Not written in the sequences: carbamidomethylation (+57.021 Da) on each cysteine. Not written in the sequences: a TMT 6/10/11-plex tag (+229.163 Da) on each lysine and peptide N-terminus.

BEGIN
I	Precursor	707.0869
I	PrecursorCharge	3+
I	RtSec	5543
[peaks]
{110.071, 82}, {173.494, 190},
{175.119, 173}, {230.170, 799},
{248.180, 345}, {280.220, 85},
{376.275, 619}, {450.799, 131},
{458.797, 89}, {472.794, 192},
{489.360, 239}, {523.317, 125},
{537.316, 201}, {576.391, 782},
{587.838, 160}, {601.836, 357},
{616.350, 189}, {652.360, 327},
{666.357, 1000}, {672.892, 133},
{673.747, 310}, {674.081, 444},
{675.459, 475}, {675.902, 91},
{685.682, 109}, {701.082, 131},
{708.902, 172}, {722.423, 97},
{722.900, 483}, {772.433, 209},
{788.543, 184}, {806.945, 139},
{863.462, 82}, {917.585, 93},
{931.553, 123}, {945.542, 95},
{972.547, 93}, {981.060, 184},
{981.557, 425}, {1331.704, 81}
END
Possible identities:
  TQRDGFHIFIVSIK, 0.90
Modified residues: only the fixed ones; Molecular formula: C93[13C]8H161N23[15N]2O24; Matched intensity: 51%; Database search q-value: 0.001
Ion assignments:
m/z 376.275: y1
m/z 489.360: y2
m/z 576.391: y3
m/z 675.459: y4
m/z 788.543: y5
m/z 1331.704: b9
m/z 666.357: b9++
m/z 722.900: b10++
m/z 772.433: b11++
m/z 806.945: b12-H2O++
m/z 701.082: precursor-H2O+++
m/z 110.071: imm(H)
m/z 230.170: whole tag

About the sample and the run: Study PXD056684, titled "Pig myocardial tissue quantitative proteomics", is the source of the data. The analysed material came from Sus scrofa domesticus. Recorded for this sample: strain: Large White; material: myocardial tissue. Proteolysis: trypsin. Spectra were recorded on Orbitrap Fusion using HCD fragmentation.